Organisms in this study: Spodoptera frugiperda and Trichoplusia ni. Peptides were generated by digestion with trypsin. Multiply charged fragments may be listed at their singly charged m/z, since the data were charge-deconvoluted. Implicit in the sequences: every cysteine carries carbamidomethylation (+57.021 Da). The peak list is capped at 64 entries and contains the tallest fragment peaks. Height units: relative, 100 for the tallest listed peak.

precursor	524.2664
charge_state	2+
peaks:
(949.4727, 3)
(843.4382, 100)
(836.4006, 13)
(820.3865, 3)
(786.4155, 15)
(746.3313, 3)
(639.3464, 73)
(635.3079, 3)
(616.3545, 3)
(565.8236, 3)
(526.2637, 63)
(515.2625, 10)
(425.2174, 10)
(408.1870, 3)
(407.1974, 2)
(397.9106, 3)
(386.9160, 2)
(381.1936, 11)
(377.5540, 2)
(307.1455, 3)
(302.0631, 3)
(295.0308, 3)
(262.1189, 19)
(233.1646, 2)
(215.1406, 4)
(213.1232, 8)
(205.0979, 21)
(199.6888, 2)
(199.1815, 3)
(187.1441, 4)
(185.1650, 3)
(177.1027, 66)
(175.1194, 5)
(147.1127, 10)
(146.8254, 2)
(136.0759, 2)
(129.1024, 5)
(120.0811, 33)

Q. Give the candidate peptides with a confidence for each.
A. GFGFITYSR
Confidence in the match: secure

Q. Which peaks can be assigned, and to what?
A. 120.0811 (immonium F) | 136.0759 (immonium Y) | 175.1194 (y1) | 177.1027 (a2) | 187.1441 (internal IT-CO) | 205.0979 (b2) | 215.1406 (internal IT) | 262.1189 (b3) | 408.1870 (y3-NH3) | 425.2174 (y3) | 515.2625 (precursor-H2O++) | 526.2637 (y4) | 639.3464 (y5) | 786.4155 (y6) | 843.4382 (y7)